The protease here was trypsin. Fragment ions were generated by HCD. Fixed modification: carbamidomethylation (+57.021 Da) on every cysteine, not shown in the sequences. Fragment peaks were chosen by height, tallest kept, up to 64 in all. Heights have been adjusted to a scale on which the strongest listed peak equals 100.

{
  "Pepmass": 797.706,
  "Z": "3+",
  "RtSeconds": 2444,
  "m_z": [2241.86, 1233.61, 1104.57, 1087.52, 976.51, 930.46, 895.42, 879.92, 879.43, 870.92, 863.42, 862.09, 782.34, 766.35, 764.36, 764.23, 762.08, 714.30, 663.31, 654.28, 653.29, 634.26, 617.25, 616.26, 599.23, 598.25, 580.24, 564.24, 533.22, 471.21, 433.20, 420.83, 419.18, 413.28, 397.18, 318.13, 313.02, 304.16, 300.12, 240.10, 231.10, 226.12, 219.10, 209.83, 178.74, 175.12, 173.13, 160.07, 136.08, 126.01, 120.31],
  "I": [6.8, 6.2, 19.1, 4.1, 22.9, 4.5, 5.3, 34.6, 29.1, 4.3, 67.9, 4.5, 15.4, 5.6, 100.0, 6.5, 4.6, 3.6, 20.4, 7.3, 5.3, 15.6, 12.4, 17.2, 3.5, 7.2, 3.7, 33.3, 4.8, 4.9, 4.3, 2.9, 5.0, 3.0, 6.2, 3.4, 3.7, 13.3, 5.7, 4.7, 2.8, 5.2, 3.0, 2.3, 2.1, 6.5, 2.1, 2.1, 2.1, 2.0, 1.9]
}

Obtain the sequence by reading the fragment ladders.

With a charge of 3+, the precursor at m/z 797.706 amounts to 2390.096 Da as a neutral molecule.

Series: y; read from: C-terminus; start: water plus a proton (19.018):
y1 175.12: +156.10 = R
y2 304.16: +129.04 = E
y3 433.20: +129.04 = E
y4 564.24: +131.04 = M
y5 663.31: +99.07 = V
y6 764.36: +101.05 = T
y7 863.42: +99.06 = V
y8 976.51: +113.09 = L/I
y9 1104.57: +128.06 = Q
y10 1233.61: +129.04 = E
Gap from the last y ion to MH+: 1157.49 = an unresolved gap

b series (read from the N-terminus; start 1.007, a proton):
b? 318.13: +317.12 = a gap that may be M + W (this step gives no order)
b? 419.18: +101.05 = T
b? 533.22: +114.04 = N
b? 634.26: +101.04 = T

b 634.26 plus y 1233.61 differs from the neutral mass plus two protons by 524.24 = an unresolved gap

Sequence with mass gaps: [317.12 Da]TNT[524.24 Da]EQLVTVMEER. L stands for leucine or isoleucine, which have the same mass.

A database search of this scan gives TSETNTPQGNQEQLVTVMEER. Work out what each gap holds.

317.12: TSE, 317.122 by calculation
524.24: PQGNQ, 524.234 by calculation
Calculated mass 2390.102 Da; observed 2390.096 Da.

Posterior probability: 0.99
Fragment assignments: 175.12 [y1], 226.12 [internal-PQ], 231.10 [internal-ET], 300.12 [b3-H2O], 304.16 [y2], 318.13 [b3], 397.18 [internal-PQGN], 419.18 [b4], 433.20 [y3], 533.22 [b5], 564.24 [y4], 616.26 [b6-H2O], 617.25 [b6-NH3], 634.26 [b6], 654.28 [internal-PQGNQE], 663.31 [y5], 714.30 [b7-NH3], 764.36 [y6], 863.42 [y7], 870.92 [y15-NH3++], 879.43 [y15++], 879.92 [y15++ M+1], 976.51 [y8], 1104.57 [y9], 1233.61 [y10]